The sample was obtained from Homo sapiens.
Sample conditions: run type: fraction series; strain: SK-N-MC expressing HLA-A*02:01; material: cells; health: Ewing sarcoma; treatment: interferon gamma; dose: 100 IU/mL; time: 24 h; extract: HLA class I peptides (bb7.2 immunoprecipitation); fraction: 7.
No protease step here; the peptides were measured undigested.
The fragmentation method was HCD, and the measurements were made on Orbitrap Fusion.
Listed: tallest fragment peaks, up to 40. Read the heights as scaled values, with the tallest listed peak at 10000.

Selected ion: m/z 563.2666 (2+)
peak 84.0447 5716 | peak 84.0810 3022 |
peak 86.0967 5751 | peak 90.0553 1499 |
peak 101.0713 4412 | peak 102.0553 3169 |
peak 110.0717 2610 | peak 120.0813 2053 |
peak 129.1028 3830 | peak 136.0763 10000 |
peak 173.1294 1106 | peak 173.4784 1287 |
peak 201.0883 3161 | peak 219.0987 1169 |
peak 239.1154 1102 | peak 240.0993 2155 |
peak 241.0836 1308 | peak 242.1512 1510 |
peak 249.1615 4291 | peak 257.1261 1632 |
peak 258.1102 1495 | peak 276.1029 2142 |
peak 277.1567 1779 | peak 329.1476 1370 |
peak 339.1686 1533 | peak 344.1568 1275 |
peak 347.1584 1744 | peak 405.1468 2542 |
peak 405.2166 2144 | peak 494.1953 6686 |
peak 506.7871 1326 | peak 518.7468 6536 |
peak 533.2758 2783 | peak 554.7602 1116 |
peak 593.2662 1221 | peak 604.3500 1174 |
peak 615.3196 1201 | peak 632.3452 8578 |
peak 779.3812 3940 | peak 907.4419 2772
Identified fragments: y1 at 90.0553; y2 at 219.0987; y3 at 347.1584; y4 at 494.1953; y5 at 593.2662; b2 at 277.1567; b3 at 405.2166; b4 at 533.2758; b5 at 632.3452; b6 at 779.3812; b7 at 907.4419; y2-18 at 201.0883; y3-18 at 329.1476; b5-17 at 615.3196; a2 at 249.1615; a5 at 604.3500; p-17^2+ at 554.7602; internal QE-18 at 240.0993; internal LQ at 242.1512; internal QQ at 257.1261; internal QE at 258.1102; internal M(ox)Q at 276.1029; internal M(ox)QE at 405.1468; immonium E-18 at 84.0447; immonium L/I at 86.0967; immonium Q at 101.0713; immonium E at 102.0553; immonium Y at 136.0763
Likeliest peptide: YLQQVM(ox)QEA (confidence 99%)
Modifications: oxidation on M6
Calculated monoisotopic mass: 1124.5172 Da
Precursor error: +1.3 ppm
Bond coverage: 7 of 8
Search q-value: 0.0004
Protein: Schlafen family member 5 (SLFN5, Q08AF3)
Position in protein: 721-729
Observed mass: 1124.519 Da